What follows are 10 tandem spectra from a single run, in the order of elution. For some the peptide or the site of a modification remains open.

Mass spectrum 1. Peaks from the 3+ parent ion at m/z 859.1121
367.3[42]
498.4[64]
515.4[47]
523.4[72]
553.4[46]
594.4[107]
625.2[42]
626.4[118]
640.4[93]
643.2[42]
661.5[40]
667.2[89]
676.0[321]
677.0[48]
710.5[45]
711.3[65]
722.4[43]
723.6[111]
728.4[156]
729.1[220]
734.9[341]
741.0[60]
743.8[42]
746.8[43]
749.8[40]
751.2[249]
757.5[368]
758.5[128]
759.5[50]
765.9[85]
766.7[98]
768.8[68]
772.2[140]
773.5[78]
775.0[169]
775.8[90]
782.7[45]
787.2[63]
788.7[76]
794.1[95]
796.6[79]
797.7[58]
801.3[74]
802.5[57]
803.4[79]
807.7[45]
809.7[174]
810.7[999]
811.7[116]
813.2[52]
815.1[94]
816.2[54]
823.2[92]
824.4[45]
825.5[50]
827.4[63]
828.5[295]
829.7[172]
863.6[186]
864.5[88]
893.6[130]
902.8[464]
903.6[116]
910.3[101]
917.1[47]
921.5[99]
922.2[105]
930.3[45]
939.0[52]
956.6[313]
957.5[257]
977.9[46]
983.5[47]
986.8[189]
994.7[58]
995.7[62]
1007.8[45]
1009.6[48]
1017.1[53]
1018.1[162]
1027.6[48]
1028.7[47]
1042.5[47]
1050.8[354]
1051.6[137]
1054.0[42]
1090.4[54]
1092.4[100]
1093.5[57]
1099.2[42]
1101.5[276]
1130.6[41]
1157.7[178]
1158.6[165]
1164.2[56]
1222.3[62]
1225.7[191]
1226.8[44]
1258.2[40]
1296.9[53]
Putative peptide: RVEIQMPKPAEAPTAPSPAQTLEN
Conf.: high, 99%
Peak annotations:
367.3: b3-H2O
498.4: b4
626.4: b5
640.4: b11^2
667.2: b12-H2O^2
676.0: b12^2
734.9: b21^3
757.5: b6
758.5: b6 iso1
772.2: y7 or b22^3
775.0: b14^2
810.7: b15^2
893.6: b17-H2O^2
902.8: b17^2
910.3: y18^2
956.6: y9
986.8: b19^2
1009.6: y10-H2O
1027.6: y10
1050.8: b20^2
1101.5: b21^2
1157.7: b22^2
1222.3: b23^2
1225.7: y12
1226.8: y12 iso1

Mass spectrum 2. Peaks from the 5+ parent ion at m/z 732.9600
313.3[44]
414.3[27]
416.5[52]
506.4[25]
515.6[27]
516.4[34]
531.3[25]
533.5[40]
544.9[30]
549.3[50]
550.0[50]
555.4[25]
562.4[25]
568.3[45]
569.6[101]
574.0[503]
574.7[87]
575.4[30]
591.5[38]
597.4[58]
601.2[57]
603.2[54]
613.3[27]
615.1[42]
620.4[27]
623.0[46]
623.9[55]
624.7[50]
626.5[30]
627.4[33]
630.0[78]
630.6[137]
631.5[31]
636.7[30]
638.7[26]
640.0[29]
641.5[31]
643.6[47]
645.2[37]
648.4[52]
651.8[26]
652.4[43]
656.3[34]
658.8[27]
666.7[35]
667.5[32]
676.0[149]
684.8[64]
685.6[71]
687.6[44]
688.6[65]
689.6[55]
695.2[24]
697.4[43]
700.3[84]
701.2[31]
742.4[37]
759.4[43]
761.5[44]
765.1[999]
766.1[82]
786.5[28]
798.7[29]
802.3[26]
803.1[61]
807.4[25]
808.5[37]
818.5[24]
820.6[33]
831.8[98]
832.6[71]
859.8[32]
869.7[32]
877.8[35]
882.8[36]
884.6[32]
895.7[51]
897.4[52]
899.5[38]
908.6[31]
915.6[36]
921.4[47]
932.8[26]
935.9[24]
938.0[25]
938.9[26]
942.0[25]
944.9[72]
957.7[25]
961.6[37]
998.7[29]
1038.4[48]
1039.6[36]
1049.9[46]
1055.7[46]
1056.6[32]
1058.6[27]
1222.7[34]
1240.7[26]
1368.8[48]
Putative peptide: EVSLMHDEDPSQPPPLPEGTQEPHLLRPDAAEK isolated at M+1
Conf.: fairly high, 95%
Peak annotations:
676.0: b12-H2O^2
697.4: b6
700.3: y19^3
765.1: y21^3
786.5: y7
831.8: y15^2
899.5: y8

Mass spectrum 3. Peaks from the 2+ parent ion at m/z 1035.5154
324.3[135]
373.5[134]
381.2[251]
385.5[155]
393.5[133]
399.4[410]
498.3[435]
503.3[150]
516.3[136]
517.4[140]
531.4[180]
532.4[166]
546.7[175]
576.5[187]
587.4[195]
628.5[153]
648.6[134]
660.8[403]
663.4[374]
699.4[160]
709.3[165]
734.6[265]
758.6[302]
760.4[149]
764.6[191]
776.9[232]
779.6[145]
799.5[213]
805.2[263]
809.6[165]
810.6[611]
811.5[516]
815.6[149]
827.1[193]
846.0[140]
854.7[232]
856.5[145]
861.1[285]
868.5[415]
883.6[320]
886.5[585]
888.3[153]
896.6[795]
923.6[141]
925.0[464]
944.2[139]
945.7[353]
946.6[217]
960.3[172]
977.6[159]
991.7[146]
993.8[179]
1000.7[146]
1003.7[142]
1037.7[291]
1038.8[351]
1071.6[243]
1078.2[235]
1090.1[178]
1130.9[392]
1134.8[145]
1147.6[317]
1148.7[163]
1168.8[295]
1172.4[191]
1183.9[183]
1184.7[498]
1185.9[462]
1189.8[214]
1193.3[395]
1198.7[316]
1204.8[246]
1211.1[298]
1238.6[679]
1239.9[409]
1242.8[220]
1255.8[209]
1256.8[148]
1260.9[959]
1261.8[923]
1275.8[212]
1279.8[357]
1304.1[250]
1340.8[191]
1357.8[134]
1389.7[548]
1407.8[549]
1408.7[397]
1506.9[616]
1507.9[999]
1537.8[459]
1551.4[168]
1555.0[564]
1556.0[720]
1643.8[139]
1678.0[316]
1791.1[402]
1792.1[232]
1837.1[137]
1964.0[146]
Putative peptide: VEGTEPTTAFNLFVGNLNF
Conf.: high, 99%
Peak annotations:
393.5: y3
516.3: b5
663.4: y6
810.6: y7
815.6: b8
868.5: b9-H2O
886.5: b9
923.6: y8
1037.7: y9
1147.6: b11
1148.7: b11 iso1
1184.7: y10
1185.9: y10 iso1
1242.8: b12-H2O
1255.8: y11
1256.8: y11 iso1
1260.9: b12
1261.8: b12 iso1
1407.8: b13
1408.7: b13 iso1
1506.9: b14
1555.0: y14
1678.0: b16
1791.1: b17
1792.1: b17 iso1

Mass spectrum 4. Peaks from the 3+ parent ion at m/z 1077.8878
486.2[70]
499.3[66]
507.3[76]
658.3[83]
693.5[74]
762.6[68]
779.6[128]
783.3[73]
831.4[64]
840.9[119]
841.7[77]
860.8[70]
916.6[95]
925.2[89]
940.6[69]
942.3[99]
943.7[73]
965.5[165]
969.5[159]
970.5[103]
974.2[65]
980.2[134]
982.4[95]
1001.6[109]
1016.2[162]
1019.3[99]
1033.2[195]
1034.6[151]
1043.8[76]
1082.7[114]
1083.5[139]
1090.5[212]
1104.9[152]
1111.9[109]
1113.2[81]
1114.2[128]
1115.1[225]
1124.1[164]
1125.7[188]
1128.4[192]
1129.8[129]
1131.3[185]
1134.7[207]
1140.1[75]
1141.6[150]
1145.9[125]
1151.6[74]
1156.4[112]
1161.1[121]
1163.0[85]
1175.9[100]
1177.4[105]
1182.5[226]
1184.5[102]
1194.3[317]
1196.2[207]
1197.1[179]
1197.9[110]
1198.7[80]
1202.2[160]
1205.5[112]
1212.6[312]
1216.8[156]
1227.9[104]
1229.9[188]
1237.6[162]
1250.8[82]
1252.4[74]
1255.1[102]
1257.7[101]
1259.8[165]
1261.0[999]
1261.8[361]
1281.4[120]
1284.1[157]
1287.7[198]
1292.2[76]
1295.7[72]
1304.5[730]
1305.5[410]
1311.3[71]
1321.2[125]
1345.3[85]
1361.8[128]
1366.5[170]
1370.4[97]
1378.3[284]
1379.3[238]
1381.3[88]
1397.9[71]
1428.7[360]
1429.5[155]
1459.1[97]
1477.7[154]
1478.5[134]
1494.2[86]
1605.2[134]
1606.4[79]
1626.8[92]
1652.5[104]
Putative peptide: YLVTFSPLMDTQDDPQ[+0.9840]AIIIWDILTGHK
Conf.: low, 55%
Also possible: YLVTFSPLMDTQ[+0.9840]DDPQAIIIWDILTGHK [very low, 30%]
Peak annotations (top candidate):
693.5: b6-H2O
783.3: y7
860.8: y15^2
969.5: y8
970.5: y8 iso1
982.4: y17^2
1033.2: y18^2
1034.6: b9-H2O
1082.7: y9
1090.5: y19^2
1156.4: y20^2
1212.6: y21^2
1261.0: y22^2
1295.7: y23-H2O^2
1304.5: y23^2
1361.8: y12-H2O
1378.3: y24^2
1428.7: y25^2
1626.8: b14

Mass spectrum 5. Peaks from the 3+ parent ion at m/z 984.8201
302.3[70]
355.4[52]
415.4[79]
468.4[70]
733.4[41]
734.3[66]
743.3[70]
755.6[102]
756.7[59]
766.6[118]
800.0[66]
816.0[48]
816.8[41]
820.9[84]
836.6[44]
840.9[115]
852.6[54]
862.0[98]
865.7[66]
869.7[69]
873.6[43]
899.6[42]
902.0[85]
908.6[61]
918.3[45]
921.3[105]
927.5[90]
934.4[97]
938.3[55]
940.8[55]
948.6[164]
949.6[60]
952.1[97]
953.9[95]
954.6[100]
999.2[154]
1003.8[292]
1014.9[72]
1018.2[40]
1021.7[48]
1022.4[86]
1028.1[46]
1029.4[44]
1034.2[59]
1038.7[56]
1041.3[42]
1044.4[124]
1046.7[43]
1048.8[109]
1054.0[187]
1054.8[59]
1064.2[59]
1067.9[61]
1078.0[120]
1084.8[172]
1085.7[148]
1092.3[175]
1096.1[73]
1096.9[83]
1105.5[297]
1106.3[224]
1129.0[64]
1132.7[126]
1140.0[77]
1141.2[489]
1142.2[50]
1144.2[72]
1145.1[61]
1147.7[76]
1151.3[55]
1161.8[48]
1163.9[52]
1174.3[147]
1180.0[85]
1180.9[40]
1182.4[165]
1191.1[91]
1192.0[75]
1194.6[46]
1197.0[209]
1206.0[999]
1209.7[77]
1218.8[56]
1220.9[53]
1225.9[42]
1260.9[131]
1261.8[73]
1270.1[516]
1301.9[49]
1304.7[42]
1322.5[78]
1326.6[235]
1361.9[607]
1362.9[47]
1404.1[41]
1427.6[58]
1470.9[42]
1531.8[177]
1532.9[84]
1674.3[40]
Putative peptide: VMALQEACEAYLVGLFEDTNLCAIHAK
Conf.: fairly high, 90%
Peak annotations:
302.3: b3
355.4: y3
415.4: b4
468.4: y4
755.6: y7
756.7: y7 iso1
766.6: y14^2
816.0: y15^2
852.6: y8-NH3
869.7: y8
952.1: y26^3
953.9: y17^2
1046.7: b10
1054.0: y19^2
1105.5: y20^2
1141.2: y21^2
1206.0: y22^2
1209.7: b11
1260.9: y23-H2O^2
1270.1: y23^2
1304.7: b12-H2O
1326.6: y24^2
1361.9: y25^2 or y12
1531.8: y14
1532.9: y14 iso1

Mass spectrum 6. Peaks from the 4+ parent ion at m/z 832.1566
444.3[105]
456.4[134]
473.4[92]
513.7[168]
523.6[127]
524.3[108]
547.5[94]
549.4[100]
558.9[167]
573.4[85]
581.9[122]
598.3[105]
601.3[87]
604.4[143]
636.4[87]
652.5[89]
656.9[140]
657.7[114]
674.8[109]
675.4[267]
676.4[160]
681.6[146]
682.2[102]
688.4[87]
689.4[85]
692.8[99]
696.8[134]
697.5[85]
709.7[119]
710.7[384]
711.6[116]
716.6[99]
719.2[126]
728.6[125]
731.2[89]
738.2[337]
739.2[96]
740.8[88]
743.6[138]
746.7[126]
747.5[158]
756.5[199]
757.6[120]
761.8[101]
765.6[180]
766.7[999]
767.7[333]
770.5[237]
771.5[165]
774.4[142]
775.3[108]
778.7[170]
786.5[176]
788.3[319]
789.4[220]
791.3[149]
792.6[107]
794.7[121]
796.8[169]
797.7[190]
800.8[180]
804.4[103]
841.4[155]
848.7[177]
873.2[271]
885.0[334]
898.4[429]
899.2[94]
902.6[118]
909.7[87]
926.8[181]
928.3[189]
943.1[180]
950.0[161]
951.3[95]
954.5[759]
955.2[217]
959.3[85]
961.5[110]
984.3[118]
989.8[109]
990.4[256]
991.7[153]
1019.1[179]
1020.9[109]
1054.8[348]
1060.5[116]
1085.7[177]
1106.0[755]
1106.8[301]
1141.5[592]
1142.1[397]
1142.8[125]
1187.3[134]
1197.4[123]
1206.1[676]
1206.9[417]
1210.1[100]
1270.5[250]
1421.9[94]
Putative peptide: QSSAVMALQEACEAYLVGLFEDTNLCAIHAK
Conf.: medium, 80%
Also possible: another sequence or form [very low, 20%]
Peak annotations:
604.4: b6
675.4: b7
788.3: b8
848.7: b16^2
898.4: b17^2 or b9-H2O
989.8: y18^2
1085.7: y10
1106.0: y20^2
1141.5: y21^2
1206.1: y22^2

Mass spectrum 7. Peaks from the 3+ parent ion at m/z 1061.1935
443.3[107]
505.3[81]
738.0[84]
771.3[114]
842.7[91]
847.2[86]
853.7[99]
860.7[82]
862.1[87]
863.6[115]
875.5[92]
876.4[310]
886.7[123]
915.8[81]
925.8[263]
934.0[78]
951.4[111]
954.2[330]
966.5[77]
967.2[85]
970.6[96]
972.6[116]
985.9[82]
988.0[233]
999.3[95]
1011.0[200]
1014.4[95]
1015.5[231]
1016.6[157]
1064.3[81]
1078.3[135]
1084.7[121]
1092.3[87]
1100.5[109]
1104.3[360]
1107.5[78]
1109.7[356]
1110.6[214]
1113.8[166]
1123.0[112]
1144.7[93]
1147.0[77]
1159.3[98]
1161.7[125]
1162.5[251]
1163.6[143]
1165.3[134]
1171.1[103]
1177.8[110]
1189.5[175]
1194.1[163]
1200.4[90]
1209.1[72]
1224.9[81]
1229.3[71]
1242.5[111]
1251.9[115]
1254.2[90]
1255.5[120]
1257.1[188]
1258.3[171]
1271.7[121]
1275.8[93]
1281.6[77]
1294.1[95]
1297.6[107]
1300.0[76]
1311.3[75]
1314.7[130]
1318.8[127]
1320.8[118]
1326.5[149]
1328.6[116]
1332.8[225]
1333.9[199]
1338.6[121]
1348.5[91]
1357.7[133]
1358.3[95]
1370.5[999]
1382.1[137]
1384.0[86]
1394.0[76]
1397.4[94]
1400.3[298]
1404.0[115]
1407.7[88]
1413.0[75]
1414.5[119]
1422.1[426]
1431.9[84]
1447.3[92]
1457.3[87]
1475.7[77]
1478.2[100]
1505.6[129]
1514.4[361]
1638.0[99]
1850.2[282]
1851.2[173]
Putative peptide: FQSAAIGALQEASEAYLVGLFEDTNLCAIH
Conf.: fairly high, 90%
Peak annotations:
443.3: y4
505.3: b5
738.0: b15^2
842.7: b9-NH3
876.4: b17^2
886.7: y8
925.8: b18^2
954.2: b19^2
970.6: b10-NH3
1011.0: b20^2
1015.5: y9
1016.6: y9 iso1
1144.7: y10-H2O
1162.5: y10 or y21^2
1254.2: y23^2
1257.1: b24^2
1275.8: y11
1332.8: y12
1333.9: y12 iso1
1370.5: b26^2
1404.0: b14
1413.0: b27-H2O^2
1422.1: b27^2
1431.9: y13
1457.3: b28^2
1638.0: b16
1850.2: b18
1851.2: b18 iso1

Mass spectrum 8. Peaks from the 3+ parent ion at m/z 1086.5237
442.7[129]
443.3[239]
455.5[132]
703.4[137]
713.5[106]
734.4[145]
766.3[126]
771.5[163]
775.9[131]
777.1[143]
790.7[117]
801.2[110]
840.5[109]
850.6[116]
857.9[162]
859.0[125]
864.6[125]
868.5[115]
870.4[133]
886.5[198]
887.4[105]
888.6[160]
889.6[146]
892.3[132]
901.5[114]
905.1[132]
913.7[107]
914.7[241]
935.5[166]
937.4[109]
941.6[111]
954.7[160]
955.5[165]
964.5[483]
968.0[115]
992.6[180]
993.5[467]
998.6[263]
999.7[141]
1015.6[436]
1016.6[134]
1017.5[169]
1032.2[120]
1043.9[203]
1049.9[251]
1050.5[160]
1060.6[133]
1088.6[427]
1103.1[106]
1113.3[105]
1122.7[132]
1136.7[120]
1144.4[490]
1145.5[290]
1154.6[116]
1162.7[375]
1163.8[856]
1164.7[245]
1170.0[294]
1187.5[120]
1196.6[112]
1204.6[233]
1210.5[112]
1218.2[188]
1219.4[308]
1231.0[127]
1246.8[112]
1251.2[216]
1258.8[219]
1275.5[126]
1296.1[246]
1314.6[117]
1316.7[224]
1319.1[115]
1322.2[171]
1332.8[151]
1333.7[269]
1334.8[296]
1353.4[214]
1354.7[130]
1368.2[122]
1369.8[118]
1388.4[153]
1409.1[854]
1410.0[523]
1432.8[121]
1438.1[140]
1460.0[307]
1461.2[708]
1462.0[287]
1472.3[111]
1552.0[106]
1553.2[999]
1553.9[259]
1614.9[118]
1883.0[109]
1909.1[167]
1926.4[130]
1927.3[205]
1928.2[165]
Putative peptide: FQSSAVMALQEASEAYLVGLFEDTNLCAIH
Conf.: fairly high, 90%
Peak annotations:
443.3: y4
734.4: b7-NH3
771.5: y7
775.9: b15^2
857.9: b16^2
868.5: y8-H2O
886.5: y8
887.4: y8 iso1
935.5: b9
954.7: y17^2 or b18-H2O^2
1015.6: y9
1016.6: y9 iso1
1113.3: b21-H2O^2
1162.7: y10
1314.6: y12-H2O
1332.8: y12
1333.7: b13-NH3
1460.0: b27^2
1552.0: b29^2

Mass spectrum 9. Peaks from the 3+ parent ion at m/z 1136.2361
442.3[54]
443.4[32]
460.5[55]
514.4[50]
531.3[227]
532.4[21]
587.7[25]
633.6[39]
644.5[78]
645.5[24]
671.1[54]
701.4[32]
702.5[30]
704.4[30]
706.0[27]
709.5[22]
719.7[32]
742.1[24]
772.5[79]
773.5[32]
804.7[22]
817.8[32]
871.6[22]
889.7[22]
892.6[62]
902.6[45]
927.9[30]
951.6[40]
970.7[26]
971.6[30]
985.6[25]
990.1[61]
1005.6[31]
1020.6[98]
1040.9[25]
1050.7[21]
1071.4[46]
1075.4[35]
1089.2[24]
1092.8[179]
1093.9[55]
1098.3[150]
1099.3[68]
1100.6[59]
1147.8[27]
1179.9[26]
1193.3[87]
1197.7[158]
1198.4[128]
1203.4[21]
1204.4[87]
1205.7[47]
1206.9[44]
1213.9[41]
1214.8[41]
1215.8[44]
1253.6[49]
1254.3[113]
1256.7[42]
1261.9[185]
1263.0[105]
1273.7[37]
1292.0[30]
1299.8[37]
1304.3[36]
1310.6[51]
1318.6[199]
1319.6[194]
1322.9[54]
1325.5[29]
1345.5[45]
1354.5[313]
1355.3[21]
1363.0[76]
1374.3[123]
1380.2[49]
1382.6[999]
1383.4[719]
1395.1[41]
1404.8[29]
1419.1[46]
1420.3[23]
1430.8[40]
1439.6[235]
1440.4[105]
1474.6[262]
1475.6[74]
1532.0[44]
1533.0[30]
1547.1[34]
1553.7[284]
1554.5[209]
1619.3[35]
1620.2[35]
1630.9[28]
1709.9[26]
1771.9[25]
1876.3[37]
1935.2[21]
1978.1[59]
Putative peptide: [+26.0157]-FQSAAIGALQEASEAYLVGLFEDTNLCAIHAK
Conf.: low, 40%
Also possible: another sequence or form [low, 60%]
Peak annotations:
442.3: b4-H2O
531.3: b5
532.4: b5 iso1
644.5: b6
645.5: b6 iso1
701.4: b7
772.5: b8
773.5: b8 iso1
970.7: y9
1197.7: y22^2
1261.9: y23^2
1318.6: y24^2
1374.3: b26-H2O^2
1382.6: y26^2
1474.6: y28^2 or y13
1532.0: y14
1533.0: y14 iso1
1553.7: y30^2
1978.1: y18

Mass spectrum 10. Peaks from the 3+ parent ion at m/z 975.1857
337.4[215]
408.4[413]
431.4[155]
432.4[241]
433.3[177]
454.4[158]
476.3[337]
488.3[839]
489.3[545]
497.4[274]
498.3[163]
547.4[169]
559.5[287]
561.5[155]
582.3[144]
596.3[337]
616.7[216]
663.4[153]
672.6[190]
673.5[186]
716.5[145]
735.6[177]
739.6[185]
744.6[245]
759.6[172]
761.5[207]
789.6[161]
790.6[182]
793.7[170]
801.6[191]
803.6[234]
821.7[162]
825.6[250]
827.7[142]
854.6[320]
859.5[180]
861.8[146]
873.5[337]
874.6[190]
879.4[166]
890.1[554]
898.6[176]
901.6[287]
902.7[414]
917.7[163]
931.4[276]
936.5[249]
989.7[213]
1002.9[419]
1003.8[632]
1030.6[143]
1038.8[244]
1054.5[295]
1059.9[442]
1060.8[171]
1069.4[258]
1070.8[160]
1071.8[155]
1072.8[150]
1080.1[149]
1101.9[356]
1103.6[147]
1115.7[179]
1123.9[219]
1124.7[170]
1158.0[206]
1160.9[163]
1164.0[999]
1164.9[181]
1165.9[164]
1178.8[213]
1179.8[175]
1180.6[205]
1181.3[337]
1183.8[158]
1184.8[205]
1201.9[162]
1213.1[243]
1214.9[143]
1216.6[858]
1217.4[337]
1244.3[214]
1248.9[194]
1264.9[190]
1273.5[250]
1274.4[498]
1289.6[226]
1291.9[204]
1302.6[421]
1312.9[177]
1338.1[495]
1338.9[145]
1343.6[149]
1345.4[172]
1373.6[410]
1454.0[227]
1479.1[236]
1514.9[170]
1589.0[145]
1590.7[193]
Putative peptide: [+27.9949]-VGATAAVYSAAILEYLTAEVLELAGNASK
Conf.: medium, 70%
Also possible: another sequence or form [very low, 30%]
Peak annotations:
476.3: y5
547.4: y6
761.5: b8
789.6: y8
854.6: y16^2
902.7: y9
1002.9: y19^2 or b20-H2O^2
1038.8: y20^2
1103.6: b12
1164.0: y22^2
1213.1: y23^2
1216.6: b13
1248.9: y24^2
1302.6: y13

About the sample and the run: Source organism: Homo sapiens. The protease here was trypsin. Fragmentation: CID; instrument: LTQ Orbitrap Velos. Fragment tolerance: 0.5 m/z.